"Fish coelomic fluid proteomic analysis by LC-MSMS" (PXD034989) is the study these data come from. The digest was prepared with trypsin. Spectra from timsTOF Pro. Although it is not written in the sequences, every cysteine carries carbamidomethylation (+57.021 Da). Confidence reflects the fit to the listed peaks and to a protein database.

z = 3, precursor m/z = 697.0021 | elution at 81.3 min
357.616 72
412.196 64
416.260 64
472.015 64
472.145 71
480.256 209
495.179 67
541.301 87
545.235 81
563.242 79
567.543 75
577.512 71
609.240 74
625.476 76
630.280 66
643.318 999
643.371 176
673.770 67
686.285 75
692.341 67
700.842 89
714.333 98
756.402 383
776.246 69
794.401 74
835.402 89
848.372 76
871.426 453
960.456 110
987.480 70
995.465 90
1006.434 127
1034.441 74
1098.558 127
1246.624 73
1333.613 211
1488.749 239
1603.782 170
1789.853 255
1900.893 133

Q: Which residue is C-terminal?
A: The residue is arginine (R).

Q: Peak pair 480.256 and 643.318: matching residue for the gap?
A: The match is tyrosine (Y): gap 163.062, residue mass 163.063.

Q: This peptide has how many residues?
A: 18 residues long.

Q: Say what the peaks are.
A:
- y4, 480.256
- y5, 643.318
- y6, 756.402
- y7, 871.426
- y10, 1098.558
- y13, 1488.749
- y14, 1603.782
- y15, 1789.853
- y17^2, 995.465
- b12, 1333.613
- y16-H2O, 1900.893
- WDKD internal, 545.235

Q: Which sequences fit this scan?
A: VAEWDKDFGGLDIYGTFR
Estimated confidence: 0.99

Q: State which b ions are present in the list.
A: b12.